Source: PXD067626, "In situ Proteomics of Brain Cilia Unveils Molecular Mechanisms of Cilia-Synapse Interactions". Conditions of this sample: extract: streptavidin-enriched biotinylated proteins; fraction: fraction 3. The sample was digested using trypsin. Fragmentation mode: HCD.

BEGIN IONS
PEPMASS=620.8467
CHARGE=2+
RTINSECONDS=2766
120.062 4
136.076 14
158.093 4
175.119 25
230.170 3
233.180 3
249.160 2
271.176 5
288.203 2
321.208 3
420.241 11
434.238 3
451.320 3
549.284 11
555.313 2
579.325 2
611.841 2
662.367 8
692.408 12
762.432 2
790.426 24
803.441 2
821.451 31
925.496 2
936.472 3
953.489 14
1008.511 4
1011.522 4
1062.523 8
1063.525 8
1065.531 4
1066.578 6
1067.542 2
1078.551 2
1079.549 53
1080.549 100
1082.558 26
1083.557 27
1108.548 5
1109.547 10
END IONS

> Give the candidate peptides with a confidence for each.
{"[TMTpro]-DELQYLR": 0.99}

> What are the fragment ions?
imm(Y) at 136.076 | y1-NH3 at 158.093 | y1 at 175.119 | y2-NH3 at 271.176 | y2 at 288.203 | b1 at 420.241 | y3-NH3 at 434.238 | b2 at 549.284 | y4 at 579.325 | prec-H2O++ at 611.841 | b3 at 662.367 | y5 at 692.408 | a4 at 762.432 | b4 at 790.426 | y6-H2O at 803.441 | y6 at 821.451 | a5 at 925.496 | b5 at 953.489 | b6 at 1066.578

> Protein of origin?
Sorting nexin-14 (Snx14, Q8BHY8), residues 266 to 272.

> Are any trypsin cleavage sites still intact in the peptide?
None were missed.